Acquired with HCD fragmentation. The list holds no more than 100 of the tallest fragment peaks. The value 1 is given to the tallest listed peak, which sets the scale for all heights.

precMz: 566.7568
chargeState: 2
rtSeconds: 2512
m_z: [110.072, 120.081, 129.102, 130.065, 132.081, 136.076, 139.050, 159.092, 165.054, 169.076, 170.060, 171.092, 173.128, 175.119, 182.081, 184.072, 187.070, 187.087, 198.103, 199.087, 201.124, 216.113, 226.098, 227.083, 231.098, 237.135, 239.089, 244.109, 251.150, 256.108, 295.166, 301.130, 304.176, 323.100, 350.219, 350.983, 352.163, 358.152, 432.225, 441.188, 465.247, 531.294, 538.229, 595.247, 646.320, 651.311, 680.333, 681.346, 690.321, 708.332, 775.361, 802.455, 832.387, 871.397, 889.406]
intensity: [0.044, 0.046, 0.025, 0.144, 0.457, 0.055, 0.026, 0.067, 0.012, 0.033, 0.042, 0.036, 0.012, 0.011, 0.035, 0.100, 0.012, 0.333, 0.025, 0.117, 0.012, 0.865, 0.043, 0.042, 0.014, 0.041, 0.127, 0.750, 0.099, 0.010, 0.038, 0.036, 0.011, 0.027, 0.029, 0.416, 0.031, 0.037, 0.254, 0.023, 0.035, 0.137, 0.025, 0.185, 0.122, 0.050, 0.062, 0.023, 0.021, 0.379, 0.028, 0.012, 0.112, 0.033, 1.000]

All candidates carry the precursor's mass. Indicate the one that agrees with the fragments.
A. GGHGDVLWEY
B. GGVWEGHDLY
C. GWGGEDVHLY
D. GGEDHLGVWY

(C)

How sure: 99%
Fragment ions: 110.072 (H immonium), 136.076 (Y immonium), 159.092 (W immonium), 182.081 (y1), 187.070 (internal GE), 216.113 (a2), 226.098 (b2-H2O), 237.135 (internal VH), 244.109 (b2), 251.150 (internal HL), 295.166 (y2), 301.130 (b3), 350.219 (internal VHL), 352.163 (internal DVH), 358.152 (b4), 432.225 (y3), 465.247 (internal DVHL), 531.294 (y4), 646.320 (y5), 775.361 (y6), 832.387 (y7), 871.397 (y8-H2O), 889.406 (y8)